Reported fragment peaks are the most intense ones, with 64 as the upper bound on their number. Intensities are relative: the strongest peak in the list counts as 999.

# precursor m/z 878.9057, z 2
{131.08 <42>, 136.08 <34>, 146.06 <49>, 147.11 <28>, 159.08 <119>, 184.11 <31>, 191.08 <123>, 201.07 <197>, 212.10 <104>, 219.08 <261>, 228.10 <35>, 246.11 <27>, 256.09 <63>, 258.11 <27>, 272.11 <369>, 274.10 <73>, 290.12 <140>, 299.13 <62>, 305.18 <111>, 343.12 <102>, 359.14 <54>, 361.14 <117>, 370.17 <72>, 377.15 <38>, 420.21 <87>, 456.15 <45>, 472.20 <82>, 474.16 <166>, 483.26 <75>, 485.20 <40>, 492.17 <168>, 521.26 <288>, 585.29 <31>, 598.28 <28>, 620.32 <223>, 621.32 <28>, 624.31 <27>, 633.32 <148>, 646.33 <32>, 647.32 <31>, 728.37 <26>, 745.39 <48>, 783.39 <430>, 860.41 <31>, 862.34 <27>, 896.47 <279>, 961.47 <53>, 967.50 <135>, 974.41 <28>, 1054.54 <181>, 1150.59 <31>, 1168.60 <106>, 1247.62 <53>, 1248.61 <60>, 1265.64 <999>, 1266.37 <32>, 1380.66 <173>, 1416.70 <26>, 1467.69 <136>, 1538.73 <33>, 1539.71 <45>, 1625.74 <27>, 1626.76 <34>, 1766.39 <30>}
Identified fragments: internal SA-CO at 131.08, imm Y at 136.08, y1 at 147.11, internal SA at 159.08, internal PN-CO at 184.11, a2 at 191.08, b2-H2O at 201.07, internal PN at 212.10, b2 at 219.08, internal SAS-H2O at 228.10, internal SAS at 246.11, internal ASD-H2O at 256.09, b3-H2O at 272.11, internal ASD at 274.10, b3 at 290.12, internal PNS at 299.13, y3 at 305.18, b4-H2O at 359.14, internal SASD at 361.14, internal PNSA at 370.17, b4 at 377.15, y4 at 420.21, b5-H2O at 474.16, internal PNSAI at 483.26, b5 at 492.17, y5 at 521.26, y6 at 620.32, y12-H2O 2+ at 624.31, y12 2+ at 633.32, y7 at 783.39, y8 at 896.47, y9 at 967.50, y10 at 1054.54, y12-H2O at 1247.62, y12-NH3 at 1248.61, y12 at 1265.64, y13 at 1380.66, y14 at 1467.69, y15 at 1538.73
Assignment: MSASDPNSAIYVTDSAK
P(correct): 0.99
Modifications: none
Chemical formula: C73H117N19O29S
Monoisotopic mass: 1755.7985 Da
Backbone bonds with an ion: 13 of 16
Order not fixed by the main ion series: M1-S2, P6-N7, S15-A16

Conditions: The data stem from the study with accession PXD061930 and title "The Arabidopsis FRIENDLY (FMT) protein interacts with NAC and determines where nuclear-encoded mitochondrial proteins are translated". Species of origin: Arabidopsis thaliana. Sample details: material: seedlings; time: 8 days growth, 6 h biotin labelling; medium: liquid medium; extract: streptavidin-purified biotinylated proteins, on-bead trypsin digest. Enzyme used for proteolysis: trypsin. Spectrometer: Q Exactive Plus.